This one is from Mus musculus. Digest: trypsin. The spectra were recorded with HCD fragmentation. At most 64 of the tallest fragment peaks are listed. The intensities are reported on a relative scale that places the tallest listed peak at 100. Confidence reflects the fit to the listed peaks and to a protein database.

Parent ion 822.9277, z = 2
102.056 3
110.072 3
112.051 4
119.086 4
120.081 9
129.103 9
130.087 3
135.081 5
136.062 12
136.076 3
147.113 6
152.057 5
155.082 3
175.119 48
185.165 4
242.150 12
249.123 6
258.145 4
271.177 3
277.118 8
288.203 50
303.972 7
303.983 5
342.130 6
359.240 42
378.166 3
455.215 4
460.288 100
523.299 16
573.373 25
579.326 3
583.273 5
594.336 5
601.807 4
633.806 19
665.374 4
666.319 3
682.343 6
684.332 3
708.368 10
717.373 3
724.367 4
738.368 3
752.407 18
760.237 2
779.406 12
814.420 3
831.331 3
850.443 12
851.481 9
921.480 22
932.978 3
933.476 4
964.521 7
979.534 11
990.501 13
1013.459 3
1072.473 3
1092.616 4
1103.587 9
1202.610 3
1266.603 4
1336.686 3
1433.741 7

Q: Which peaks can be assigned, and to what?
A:
102.056  imm E
110.072  imm H
175.119  y1+
242.150  b2+
271.177  y2-NH3+
288.203  y2+
359.240  y3+
460.288  y4+
573.373  y5+
579.326  b5+
708.368  b6+
724.367  y6+
779.406  b7+
850.443  b8+
921.480  b9+
1072.473  b10+

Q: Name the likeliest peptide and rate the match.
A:
1) LQISHEAAAC[Trioxidation]ITALR - 90%

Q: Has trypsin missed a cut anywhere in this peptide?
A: No, none.